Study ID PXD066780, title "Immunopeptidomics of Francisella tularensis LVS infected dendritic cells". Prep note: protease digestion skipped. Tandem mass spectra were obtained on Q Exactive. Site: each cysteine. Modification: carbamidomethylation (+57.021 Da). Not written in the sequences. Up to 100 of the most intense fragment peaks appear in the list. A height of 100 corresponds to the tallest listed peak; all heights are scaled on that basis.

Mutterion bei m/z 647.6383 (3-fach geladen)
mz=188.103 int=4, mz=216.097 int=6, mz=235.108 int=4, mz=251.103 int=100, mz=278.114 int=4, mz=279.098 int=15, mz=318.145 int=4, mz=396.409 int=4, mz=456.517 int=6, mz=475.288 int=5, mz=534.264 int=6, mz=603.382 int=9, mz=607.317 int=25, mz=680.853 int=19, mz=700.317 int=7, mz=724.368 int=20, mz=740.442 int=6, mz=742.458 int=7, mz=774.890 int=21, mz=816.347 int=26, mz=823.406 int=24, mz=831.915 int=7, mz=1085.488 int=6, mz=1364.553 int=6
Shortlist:
* DYNTSFSNSNAHKAEKK, 90%
Modified residues: none
Calculated monoisotopic mass: 1939.9024 Da
Error: -4.8 ppm
Backbone bonds with an ion: 8 of 16
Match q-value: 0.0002
Species: Mus musculus
Observed mass: 1939.893 Da
Residues the ladder does not order: D1-Y2, S7-A11, A14-K17
Identified fragments:
475.288,y4
603.382,y5
740.442,y6
607.317,y11++
680.853,y12++
724.368,y13++
774.890,y14++
831.915,y15++
279.098,b2
823.406,y15-NH3++
251.103,a2
188.103,internal-NT-CO
216.097,internal-NT
235.108,internal-SF
278.114,internal-YN